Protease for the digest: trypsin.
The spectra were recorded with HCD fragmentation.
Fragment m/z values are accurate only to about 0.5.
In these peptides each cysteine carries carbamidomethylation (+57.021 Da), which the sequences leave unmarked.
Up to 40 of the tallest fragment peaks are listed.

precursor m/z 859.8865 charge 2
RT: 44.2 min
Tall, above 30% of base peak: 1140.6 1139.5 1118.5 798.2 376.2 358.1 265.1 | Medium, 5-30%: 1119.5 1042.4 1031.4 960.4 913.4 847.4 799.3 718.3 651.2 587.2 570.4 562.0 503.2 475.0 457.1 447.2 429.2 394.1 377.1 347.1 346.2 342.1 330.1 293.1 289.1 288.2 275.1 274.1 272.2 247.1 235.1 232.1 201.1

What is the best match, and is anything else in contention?
- EYTVSPEDFGFTNGR [very strong]

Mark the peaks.
y2 = 232.1, y3 = 346.2, y4 = 447.2, y6 = 651.2, y7 = 798.2, y8 = 913.4, y8++ = 457.1, y9 = 1042.4, y10 = 1139.5, y10++ = 570.4, b2 = 293.1, b3 = 394.1, y4-H2O = 429.2, b2-H2O = 275.1, b3-H2O = 376.2, a2 = 265.1, b3-H2O isotope = 377.1, y7 isotope = 799.3, y10 isotope = 1140.6